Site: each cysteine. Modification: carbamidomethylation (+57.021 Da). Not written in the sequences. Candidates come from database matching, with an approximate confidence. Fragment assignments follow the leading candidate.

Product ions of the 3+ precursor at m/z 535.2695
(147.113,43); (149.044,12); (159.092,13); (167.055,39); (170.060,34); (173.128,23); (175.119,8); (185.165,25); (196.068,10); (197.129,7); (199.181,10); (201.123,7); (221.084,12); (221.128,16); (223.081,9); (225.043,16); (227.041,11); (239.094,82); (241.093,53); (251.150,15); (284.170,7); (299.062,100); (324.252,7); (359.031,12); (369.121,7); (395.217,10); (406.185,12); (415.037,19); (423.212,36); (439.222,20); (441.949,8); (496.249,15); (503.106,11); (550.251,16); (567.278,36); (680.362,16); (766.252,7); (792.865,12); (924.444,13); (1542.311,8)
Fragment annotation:
  147.113 y1 +K
  439.222 y3 +YE
  567.278 y4 +Q
  680.362 y5 +L
  423.212 b3 +WVH
  924.444 b7
  550.251 y4-NH3
  395.217 a3
  159.092 imm W
Candidate: WVHLMEQLQYEK [90%]
Modifications: none
Molecular formula: C74H110N18O20S
Theoretical neutral mass: 1602.7864 Da
Explained intensity: 25%
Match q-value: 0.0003
Organism: Caenorhabditis elegans
Order taken from the database: W1-H3, L4-Q7, Y10-E11

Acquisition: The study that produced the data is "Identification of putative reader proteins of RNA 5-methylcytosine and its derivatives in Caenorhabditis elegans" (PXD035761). Sample: Caenorhabditis elegans. Experimental condition: material: whole worm lysate, RNA bait pulldown; time: gravid adult; medium: NGM plates with E. coli HB101. Proteins were proteolysed with trypsin. The instrument was Q Exactive. These are deconvoluted peaks, so an ion of higher charge, the precursor included, can appear at its 1+ m/z.